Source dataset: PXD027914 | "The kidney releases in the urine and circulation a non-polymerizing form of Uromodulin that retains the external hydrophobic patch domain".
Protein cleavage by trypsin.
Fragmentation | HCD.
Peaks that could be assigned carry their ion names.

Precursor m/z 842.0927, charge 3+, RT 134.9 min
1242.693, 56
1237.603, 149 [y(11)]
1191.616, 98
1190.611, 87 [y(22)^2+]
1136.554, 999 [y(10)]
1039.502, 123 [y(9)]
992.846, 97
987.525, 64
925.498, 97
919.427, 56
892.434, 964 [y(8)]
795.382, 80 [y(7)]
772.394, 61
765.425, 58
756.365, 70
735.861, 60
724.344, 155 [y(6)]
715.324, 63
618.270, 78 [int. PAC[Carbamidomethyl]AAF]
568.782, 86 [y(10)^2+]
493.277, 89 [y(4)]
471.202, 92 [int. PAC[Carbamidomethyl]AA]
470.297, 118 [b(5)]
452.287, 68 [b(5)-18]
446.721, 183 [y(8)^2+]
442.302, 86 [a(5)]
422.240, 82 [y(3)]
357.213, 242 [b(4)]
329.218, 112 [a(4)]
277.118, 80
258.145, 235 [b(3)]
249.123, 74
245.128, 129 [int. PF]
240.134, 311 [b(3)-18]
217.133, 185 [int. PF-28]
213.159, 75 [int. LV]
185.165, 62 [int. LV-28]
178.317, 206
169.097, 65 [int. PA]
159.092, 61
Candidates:
  GSLVLYGLQGGNQTPFPAC[Carbamidomethyl]AAFQK (prob. 0.99)
Modified residues: carbamidomethylation on C19; Calculated monoisotopic mass: 2523.2580 Da; Precursor error: -0.7 ppm; Explained intensity: 80%; Backbone bonds with an ion: 12 of 23; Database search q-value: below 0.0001